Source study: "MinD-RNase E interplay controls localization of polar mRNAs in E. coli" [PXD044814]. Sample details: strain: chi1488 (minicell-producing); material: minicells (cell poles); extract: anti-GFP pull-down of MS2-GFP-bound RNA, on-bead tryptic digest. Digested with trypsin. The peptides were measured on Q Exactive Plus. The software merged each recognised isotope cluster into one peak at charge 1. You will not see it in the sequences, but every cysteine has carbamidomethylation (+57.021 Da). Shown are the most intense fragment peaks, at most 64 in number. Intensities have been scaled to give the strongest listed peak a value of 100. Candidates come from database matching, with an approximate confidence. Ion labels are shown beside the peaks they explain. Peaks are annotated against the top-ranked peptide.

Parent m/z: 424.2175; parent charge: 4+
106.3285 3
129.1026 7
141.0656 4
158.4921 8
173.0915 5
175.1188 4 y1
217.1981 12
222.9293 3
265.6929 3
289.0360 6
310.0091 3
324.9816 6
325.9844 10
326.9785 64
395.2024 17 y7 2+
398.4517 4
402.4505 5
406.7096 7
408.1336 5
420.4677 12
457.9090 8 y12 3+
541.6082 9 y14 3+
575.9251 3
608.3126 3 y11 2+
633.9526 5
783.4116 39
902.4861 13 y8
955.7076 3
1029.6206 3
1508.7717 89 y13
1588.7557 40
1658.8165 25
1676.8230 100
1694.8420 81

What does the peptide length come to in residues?
The peptide has 15 residues.

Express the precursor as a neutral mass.
1692.841 Da, which is the difference m/z − 1.00728 multiplied by 4.

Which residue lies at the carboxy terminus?
Arginine, i.e. R.

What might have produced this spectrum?
ANHRPSELSGGERQR (confidence 0.99)

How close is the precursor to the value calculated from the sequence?
+0.3 ppm, based on a calculated m/z of 424.2174.

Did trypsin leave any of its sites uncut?
1; cleavage was missed after R13.

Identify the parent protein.
Lipoprotein-releasing system ATP-binding protein LolD (lolD, Q8X8E3), residues 139 to 153.